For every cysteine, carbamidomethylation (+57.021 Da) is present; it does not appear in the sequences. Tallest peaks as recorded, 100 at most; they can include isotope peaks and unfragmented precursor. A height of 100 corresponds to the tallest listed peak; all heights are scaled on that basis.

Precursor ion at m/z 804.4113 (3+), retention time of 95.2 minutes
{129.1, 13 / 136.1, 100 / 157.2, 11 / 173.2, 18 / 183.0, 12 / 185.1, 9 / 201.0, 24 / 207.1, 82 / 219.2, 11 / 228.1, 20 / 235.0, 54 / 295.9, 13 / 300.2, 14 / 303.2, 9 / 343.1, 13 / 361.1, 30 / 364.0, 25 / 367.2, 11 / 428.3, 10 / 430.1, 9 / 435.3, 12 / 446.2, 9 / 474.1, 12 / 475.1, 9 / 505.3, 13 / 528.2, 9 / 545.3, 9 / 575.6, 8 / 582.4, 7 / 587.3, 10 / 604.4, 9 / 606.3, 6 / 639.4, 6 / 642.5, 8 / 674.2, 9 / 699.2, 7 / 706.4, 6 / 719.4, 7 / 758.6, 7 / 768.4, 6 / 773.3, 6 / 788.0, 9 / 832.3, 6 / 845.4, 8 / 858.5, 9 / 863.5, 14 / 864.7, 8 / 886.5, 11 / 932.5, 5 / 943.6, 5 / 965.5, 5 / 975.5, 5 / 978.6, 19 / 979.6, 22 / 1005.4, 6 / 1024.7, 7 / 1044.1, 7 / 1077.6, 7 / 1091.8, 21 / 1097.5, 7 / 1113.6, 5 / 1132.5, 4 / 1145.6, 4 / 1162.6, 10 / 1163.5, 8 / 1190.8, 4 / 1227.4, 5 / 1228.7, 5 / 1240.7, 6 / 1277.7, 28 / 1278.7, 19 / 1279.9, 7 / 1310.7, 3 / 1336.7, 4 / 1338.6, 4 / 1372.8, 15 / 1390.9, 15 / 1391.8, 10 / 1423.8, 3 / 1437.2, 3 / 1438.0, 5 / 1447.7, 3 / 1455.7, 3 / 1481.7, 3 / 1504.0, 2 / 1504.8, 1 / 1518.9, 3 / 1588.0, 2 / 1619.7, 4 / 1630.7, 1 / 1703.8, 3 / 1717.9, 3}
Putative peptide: AYEAISGTDILDAIDKETSGTLK
Chance of being right: 0.99
Mass error: +0.2 ppm
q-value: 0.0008
Source protein: Annexin (anxa13, Q6PHG3)
Observed mass: 2410.212 Da
Interpreted peaks: y(1)-H2O 129.1; imm(Y) 136.1; a(2) 207.1; b(2) 235.0; y(3) 361.1; b(3) 364.0; b(4) 435.3; y(5) 505.3; y(6) 606.3; y(12)²⁺ 639.4; y(8)-H2O 845.4; y(8) 863.5; y(8) 13C 864.7; y(18)²⁺ 932.5; y(9) 978.6; y(20)²⁺ 1024.7; y(10) 1091.8; y(11)-NH3 1145.6; y(11) 1162.6; y(11) 13C 1163.5; y(12) 1277.7; y(12) 13C 1278.7; y(13)-H2O 1372.8; y(13) 1390.9; y(13) 13C 1391.8; y(14) 1504.0; y(14) 13C 1504.8

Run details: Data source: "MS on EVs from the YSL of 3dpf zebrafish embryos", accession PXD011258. The sample originates from Danio rerio. Protease for the digest: trypsin. The fragmentation method was HCD, and the measurements were made on LTQ Orbitrap. MS2 resolution: low (0.5 m/z tolerance).